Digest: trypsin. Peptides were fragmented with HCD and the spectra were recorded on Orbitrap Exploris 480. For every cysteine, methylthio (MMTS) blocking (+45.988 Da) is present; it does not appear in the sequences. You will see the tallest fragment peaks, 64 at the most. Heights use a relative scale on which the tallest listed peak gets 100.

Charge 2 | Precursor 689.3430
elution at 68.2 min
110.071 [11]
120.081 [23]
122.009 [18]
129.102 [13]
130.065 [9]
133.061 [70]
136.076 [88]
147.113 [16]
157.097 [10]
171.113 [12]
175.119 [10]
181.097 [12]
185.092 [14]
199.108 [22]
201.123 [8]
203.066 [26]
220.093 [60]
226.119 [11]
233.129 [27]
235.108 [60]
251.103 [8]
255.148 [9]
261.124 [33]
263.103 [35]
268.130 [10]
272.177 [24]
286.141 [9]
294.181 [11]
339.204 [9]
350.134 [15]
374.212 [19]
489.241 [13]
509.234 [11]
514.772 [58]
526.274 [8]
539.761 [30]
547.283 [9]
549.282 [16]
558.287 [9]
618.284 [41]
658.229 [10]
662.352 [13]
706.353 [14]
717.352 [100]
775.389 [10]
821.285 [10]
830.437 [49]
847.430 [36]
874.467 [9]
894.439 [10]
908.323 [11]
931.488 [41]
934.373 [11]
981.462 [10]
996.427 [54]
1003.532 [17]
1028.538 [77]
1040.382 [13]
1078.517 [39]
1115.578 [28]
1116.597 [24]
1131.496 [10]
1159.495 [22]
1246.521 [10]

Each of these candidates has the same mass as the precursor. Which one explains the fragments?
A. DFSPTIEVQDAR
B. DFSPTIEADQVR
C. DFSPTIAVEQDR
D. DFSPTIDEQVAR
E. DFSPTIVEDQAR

Choose E, DFSPTIVEDQAR. Matched b and y ions per candidate: 11 for A, 10 for B, 10 for C, 10 for D and 13 for E.

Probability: 0.90
Peak annotations: 120.081 = imm(F), 175.119 = y1, 235.108 = a2, 263.103 = b2, 268.130 = internal SPT-H2O, 286.141 = internal SPT, 350.134 = b3, 374.212 = y3, 489.241 = y4, 514.772 = y9²⁺, 549.282 = y10-H2O²⁺, 558.287 = y10²⁺, 618.284 = y5, 717.352 = y6, 830.437 = y7, 931.488 = y8, 1028.538 = y9, 1115.578 = y10
Further peaks fit a co-eluting peptide: LPQPPEGQCYSN, charge 2, m/z 689.79; its peaks: 133.061 = y1, 220.093 = y2, 339.204 = b3, 662.352 = b6, 847.430 = b8, 996.427 = b9, 1040.382 = y9, 1159.495 = b10, 1246.521 = b11